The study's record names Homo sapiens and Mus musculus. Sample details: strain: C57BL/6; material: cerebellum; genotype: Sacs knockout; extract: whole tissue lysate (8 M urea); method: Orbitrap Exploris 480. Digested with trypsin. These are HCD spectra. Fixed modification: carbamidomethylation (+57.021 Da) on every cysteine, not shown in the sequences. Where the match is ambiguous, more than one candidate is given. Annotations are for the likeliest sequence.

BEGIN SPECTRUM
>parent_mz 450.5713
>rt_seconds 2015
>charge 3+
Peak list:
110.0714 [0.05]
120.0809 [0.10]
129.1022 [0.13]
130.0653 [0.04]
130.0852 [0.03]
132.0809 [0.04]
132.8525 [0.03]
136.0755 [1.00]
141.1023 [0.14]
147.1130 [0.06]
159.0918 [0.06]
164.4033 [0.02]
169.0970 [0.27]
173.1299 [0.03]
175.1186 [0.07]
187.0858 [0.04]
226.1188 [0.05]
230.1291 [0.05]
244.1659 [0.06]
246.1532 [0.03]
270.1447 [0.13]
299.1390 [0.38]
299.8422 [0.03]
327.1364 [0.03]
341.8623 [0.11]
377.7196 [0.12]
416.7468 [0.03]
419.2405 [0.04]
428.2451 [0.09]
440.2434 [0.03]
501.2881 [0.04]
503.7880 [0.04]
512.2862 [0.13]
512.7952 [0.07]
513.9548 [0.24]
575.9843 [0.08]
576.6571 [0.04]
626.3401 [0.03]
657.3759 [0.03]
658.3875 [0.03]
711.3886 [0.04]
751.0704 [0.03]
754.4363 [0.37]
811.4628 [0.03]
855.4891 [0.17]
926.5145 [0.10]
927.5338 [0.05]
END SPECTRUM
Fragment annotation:
147.1130	y1
244.1659	y2
657.3759	y5
754.4363	y6
377.7196	y6^2
855.4891	y7
428.2451	y7^2
926.5145	y8
512.2862	y9^2
341.8623	y9^3
327.1364	b2
129.1022	y1-H2O
130.0852	y1-NH3
419.2405	y7-H2O^2
299.1390	a2
141.1023	internal PA-CO
169.0970	internal PA
270.1447	internal PAT
440.2434	internal PWR
136.0755	imm. Y
159.0918	imm. W
Top hit: YYPATPWRAPK
How sure: very high, 99%
Alternative assignments: none
Mods: none
Calculated mass: 1348.6928 Da
Error: -0.5 ppm
Explained intensity: 73%
Order not fixed by the main ion series: W7-A9